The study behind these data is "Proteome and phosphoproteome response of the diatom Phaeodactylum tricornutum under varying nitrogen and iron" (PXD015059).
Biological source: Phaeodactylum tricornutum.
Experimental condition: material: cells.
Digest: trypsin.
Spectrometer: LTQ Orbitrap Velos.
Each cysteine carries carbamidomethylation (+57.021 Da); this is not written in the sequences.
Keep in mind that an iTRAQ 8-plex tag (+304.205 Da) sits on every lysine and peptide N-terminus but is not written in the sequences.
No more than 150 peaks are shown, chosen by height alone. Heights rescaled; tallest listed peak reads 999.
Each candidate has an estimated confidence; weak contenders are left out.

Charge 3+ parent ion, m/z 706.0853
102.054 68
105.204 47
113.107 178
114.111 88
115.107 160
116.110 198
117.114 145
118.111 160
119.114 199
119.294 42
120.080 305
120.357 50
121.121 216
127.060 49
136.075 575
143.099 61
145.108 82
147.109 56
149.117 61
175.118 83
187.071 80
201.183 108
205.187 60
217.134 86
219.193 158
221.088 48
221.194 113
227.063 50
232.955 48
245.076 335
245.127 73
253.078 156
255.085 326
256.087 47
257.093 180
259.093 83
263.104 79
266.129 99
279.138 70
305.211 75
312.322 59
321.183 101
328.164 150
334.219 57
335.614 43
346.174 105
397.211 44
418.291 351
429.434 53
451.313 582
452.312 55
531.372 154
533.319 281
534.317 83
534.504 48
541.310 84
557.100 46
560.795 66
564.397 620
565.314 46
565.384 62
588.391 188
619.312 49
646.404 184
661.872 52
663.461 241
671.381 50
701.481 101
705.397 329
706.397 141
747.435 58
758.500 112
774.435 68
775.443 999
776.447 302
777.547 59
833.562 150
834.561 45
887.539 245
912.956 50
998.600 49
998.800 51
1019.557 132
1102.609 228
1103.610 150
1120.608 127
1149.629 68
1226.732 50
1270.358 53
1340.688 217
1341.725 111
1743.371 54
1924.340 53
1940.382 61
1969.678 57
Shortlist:
1. LDIEPFTYGLVLK, probability 0.99
PTMs: only the fixed ones
Formula: C87[13C]14H162N20[15N]2O26
Precursor mass error: -4.7 ppm
Cleavages seen: 11 of 12
Source protein: Large ribosomal subunit protein uL10-like insertion domain-containing protein (PTTT1_LOCUS16988, A0A8J9X1H6)
Residues: 178-190
Precursor neutral mass: 2115.234 Da
Order not shown by the fragments: P5-F6
Peak annotations:
  102.054 immonium E
  113.107 reporter ion
  114.111 reporter ion
  115.107 reporter ion
  116.110 reporter ion
  117.114 reporter ion
  118.111 reporter ion
  119.114 reporter ion
  121.121 reporter ion
  136.075 immonium Y
  221.088 internal-YG
  245.127 internal-PF
  305.211 cleaved tag
  328.164 internal-PFT-H2O
  346.174 internal-PFT
  418.291 b1
  451.313 y1
  452.312 y1 iso1
  533.319 b2
  564.397 y2
  646.404 b3
  663.461 y3
  775.443 b4
  776.447 b4 iso1
  833.562 y5
  834.561 y5 iso1
  1019.557 b6
  1102.609 b7-H2O
  1103.610 b7-H2O iso1
  1120.608 b7
  1226.732 y8-H2O
  1340.688 b9